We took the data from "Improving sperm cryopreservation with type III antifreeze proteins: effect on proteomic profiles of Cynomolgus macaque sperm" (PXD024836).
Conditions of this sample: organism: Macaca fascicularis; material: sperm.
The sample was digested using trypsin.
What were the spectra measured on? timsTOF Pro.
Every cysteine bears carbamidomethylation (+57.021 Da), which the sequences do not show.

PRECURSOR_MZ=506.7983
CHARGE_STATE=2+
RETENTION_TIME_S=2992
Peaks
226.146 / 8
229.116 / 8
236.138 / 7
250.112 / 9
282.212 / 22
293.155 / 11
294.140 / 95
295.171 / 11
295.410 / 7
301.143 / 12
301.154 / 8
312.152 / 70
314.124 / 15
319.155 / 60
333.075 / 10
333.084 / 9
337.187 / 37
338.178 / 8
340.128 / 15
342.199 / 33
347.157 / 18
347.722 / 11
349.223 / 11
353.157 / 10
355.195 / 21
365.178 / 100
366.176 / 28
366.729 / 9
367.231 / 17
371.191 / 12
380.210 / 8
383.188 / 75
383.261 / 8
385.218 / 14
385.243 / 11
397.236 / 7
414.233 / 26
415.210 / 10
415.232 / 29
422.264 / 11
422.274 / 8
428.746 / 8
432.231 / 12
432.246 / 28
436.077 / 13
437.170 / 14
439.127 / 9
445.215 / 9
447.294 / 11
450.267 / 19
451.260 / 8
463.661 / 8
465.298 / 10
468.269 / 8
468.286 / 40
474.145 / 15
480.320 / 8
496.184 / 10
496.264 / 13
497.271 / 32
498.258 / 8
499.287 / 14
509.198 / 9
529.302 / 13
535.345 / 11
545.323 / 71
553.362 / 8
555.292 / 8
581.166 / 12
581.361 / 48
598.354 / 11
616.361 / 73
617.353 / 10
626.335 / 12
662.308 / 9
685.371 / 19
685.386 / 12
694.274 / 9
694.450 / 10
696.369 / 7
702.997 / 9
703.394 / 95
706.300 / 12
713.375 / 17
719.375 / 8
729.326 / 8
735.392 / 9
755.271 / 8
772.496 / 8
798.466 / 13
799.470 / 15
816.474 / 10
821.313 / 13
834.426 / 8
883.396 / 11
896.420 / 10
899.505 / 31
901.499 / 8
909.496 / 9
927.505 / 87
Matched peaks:
319.155 y3 +DGK
432.246 y4 +I
545.323 y5 +L
616.361 y6 +A
703.394 y7 +S
816.474 y8 +L
899.505 y9 +T(-h2o)
450.267 y9²⁺
397.236 b4
468.286 b5 +A
581.361 b6 +L
694.450 b7 +I
301.154 y3-H2O
414.233 y4-H2O
415.210 y4-NH3
598.354 y6-H2O
685.386 y7-H2O
798.466 y8-H2O
799.470 y8-NH3
282.212 a3
553.362 a6
342.199 internal LID
355.195 internal T(-h2o)LSA
385.243 internal LSAL
Peptide: LT(-h2o)LSALIDGK (85%)
Formula: C46H81N11O14; Precursor mass error: -14.2 ppm